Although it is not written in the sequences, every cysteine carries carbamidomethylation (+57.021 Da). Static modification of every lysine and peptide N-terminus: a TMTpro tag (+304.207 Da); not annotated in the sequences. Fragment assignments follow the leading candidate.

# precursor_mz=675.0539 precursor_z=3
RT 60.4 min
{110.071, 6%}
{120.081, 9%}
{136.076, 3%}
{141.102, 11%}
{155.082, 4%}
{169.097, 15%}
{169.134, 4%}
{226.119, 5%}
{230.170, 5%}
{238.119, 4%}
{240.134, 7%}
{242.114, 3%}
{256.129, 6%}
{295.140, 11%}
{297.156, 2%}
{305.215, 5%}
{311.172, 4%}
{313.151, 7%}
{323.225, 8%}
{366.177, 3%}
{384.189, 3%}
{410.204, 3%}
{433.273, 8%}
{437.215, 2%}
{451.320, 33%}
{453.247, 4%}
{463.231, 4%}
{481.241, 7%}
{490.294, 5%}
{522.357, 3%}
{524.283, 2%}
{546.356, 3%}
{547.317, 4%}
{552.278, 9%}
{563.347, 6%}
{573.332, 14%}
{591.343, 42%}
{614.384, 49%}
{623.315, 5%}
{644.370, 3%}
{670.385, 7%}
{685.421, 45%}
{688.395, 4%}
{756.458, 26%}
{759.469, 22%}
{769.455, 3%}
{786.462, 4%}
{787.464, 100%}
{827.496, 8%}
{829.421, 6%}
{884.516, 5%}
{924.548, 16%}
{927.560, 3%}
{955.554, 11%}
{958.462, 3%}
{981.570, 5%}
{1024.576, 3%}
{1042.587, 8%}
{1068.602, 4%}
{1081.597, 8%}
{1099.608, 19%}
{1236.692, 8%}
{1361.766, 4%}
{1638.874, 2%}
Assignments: imm(Y) at 136.076 | int(PA-CO) at 141.102 | int(GP) at 155.082 | int(PA) at 169.097 | int(GPA) at 226.119 | int(GTP-H2O) at 238.119 | int(PAA) at 240.134 | int(SGP) at 242.114 | int(GTP) at 256.129 | int(GPAA) at 297.156 | cleaved tag at 305.215 | int(PAAA) at 311.172 | int(PASG) at 313.151 | int(PASGP) at 410.204 | b1 at 433.273 | y1 at 451.320 | int(PASGPA) at 481.241 | b2 at 490.294 | a3 at 563.347 | b3-H2O at 573.332 | b3 at 591.343 | y2 at 614.384 | b4-H2O at 670.385 | y3 at 685.421 | b4 at 688.395 | y4 at 756.458 | a5 at 759.469 | b5-H2O at 769.455 | b5 at 787.464 | y5 at 827.496 | b6 at 884.516 | y6 at 924.548 | a7 at 927.560 | b7 at 955.554 | y7 at 981.570 | b8-H2O at 1024.576 | b8 at 1042.587 | y8 at 1068.602 | b9-H2O at 1081.597 | b9 at 1099.608 | y10 at 1236.692
Candidate: QGTPVPASGPAAAYK 99%
Formula: C79[13C]14H149N19[15N]4O26
Precursor error: +0.2 ppm
Intensity explained: 84%
Backbone bonds with an ion: 14 of 14
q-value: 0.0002
Observed mass: 2022.140 Da
Order taken from the database: none

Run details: Species of origin: Rattus norvegicus. Sample conditions: material: hippocampus; time: young adult (8 weeks old at start); tmt mix: ethanol gavage and water gavage rats; fraction: 6. For digestion, trypsin was used. Measured on Q Exactive HF.